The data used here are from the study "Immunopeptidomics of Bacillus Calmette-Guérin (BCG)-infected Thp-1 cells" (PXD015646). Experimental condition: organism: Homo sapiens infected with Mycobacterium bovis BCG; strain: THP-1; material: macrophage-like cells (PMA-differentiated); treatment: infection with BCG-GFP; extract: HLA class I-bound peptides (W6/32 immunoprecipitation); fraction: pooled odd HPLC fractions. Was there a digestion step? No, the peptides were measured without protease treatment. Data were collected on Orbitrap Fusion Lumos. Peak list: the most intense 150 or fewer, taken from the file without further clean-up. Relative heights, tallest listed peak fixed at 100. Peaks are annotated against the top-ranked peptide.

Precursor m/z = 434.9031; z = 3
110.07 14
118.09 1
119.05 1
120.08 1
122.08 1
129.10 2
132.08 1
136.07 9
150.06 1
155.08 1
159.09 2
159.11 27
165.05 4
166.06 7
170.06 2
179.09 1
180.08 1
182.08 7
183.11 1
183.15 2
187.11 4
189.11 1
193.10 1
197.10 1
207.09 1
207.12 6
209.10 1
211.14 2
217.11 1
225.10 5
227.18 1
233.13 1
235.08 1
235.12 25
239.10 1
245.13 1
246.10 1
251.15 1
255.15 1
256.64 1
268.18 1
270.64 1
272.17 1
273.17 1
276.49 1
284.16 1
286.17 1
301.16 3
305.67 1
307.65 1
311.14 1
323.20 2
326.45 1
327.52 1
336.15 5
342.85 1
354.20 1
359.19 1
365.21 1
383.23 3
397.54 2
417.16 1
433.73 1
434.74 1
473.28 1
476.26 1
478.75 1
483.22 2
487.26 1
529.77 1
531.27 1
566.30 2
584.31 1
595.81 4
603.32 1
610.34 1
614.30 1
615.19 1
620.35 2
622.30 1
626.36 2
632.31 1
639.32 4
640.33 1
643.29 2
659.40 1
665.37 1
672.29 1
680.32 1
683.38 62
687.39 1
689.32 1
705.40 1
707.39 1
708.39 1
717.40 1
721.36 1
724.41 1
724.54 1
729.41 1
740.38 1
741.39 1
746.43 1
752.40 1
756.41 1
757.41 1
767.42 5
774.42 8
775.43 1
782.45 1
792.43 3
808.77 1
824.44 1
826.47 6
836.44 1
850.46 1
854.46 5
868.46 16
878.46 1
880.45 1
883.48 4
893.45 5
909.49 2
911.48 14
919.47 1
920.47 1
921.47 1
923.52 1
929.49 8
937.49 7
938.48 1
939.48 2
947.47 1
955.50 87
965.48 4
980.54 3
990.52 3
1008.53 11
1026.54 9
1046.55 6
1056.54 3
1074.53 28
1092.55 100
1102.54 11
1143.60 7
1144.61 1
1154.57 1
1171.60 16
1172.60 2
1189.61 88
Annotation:
imm. H 110.07
imm. F 120.08
imm. Y 136.07
internal PG 155.08
y1 182.08
a2 183.15
internal HS-CO 197.10
internal HS-H2O 207.09
internal PH-CO 207.12
b2 211.14
internal HS 225.10
internal PH 235.12
y2 239.10
internal FP 245.13
y3 336.15
internal STKR 473.28
y4 483.22
y5-NH3 622.30
y5 639.32
y5 iso1 640.33
internal PHSTKR 707.39
internal PHSTKR iso1 708.39
y6 767.42
y7-H2O 850.46
y7 868.46
y8-H2O 937.49
y8 955.50
y9 1092.55
y10-H2O 1171.60
y10-H2O iso1 1172.60
y10 1189.61
Proposed peptide: IPHSTKRFPGY - almost certain
PTMs: none | Elemental formula: C61H91N17O15 | Precursor mass error: -0.4 ppm | Intensity explained: 56% | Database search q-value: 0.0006 | Protein match: Large ribosomal subunit protein uL18 (RPL5, P46777) | Location: 173-183